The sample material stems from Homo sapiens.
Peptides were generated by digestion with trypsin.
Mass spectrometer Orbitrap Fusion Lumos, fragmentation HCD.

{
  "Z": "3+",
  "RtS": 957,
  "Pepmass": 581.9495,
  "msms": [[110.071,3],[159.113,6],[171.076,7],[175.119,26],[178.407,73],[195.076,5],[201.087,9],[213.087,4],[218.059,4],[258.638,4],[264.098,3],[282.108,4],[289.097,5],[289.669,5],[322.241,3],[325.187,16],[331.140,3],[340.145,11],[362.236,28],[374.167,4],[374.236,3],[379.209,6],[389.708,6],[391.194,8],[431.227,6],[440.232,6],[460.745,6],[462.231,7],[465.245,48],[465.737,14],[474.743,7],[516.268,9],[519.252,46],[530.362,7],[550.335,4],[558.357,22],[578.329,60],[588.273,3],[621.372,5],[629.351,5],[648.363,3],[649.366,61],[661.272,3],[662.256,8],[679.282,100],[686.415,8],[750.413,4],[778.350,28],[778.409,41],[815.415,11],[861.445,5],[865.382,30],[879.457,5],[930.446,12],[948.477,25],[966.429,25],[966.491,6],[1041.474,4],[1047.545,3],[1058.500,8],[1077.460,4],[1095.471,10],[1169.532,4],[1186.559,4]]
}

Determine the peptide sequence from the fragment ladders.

Precursor: m/z 581.9495; charge: 3+; neutral mass: 1742.827 Da.

y-ion series, C-terminus onward, starting at 19.018 (water plus a proton):
y1 175.119: +156.101 = R
y3 391.194: +216.075 = a gap consistent with D + T, or E + S
y4 462.231: +71.037 = A
y5 519.252: +57.021 = G
y6 679.282: +160.030 = C(+57.02)
y7 778.350: +99.068 = V
y8 865.382: +87.032 = S
y9 966.429: +101.047 = T
y10 1095.471: +129.042 = E
The whole peptide (MH+) lies 648.36 above the last y ion, matching an unassigned stretch

b-ion series, N-terminus onward, starting at 1.007 (a proton):
b1 465.245: +464.238 = C(+57.02) with the terminal +304.21
b2 578.329: +113.084 = L/I
b3 649.366: +71.037 = A
b4 778.409: +129.043 = E
b5 879.457: +101.048 = T
b6 966.491: +87.034 = S

These singly charged ions give only part of the sequence: [TMTpro]-C[Carbamidomethyl]LAETSVC[Carbamidomethyl]GA<gap 216.075>R. Leu and Ile weigh the same, so both are written L.

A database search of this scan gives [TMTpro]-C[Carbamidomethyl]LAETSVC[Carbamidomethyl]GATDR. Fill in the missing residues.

TD weighs 216.075, for the gap of 216.075.
Total: 1742.825 Da calculated, 1742.827 Da from the precursor.

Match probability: 0.99
Explained peaks: 175.119 is y1, 201.087 is internal AE, 218.059 is internal C[Carbamidomethyl]G, 289.097 is internal C[Carbamidomethyl]GA, 331.140 is y6-H2O(2+), 340.145 is y6(2+), 374.167 is y3-NH3, 391.194 is y3, 462.231 is y4, 465.245 is b1, 519.252 is y5, 550.335 is a2, 578.329 is b2, 621.372 is a3, 649.366 is b3, 661.272 is y6-H2O, 662.256 is y6-NH3, 679.282 is y6, 750.413 is a4, 778.350 is y7, 778.409 is b4, 861.445 is b5-H2O, 865.382 is y8, 879.457 is b5, 948.477 is b6-H2O, 966.429 is y9, 966.491 is b6, 1047.545 is b7-H2O, 1077.460 is y10-H2O, 1095.471 is y10